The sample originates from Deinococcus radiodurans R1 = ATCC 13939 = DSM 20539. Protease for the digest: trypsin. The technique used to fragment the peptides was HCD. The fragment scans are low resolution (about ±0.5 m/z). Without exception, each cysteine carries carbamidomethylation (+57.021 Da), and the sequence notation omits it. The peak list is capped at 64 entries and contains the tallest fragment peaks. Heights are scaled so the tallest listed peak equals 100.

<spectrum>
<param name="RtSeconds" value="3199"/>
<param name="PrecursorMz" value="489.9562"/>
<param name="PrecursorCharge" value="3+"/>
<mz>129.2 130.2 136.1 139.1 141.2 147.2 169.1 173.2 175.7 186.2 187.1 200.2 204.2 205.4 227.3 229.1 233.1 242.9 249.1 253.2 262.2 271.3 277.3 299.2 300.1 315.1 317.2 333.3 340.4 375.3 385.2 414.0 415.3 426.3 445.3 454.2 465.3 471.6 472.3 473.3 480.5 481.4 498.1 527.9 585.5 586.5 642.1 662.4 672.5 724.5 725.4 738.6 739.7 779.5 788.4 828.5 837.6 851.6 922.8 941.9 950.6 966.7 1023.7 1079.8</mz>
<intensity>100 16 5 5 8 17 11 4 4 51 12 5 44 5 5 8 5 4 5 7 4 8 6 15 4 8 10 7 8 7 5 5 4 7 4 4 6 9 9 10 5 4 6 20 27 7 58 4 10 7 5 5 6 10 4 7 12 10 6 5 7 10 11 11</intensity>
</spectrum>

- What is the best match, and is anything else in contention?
  GKIDLIRPELEGK
P(correct): 99%

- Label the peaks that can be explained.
  129.2 y(1)-H2O; 147.2 y(1); 169.1 b(2)-NH3; 186.2 b(2); 204.2 y(2); 299.2 b(3); 333.3 y(3); 471.6 y(8)²⁺; 527.9 y(9)²⁺; 585.5 y(10)²⁺; 642.1 y(11)²⁺; 672.5 y(6); 779.5 b(7)-NH3; 828.5 y(7)

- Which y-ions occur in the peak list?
  y1, y2, y3, y6, y7, y8, y9, y10 and y11.

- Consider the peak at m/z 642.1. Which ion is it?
  The peak at m/z 642.1 comes from y(11)²⁺, that is, the last 11 residues (IDLIRPELEGK), charge 2+.

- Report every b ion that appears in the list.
  b2 and b3.

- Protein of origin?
  Polyribonucleotide nucleotidyltransferase (pnp, Q9RSR1), residues 686 to 698.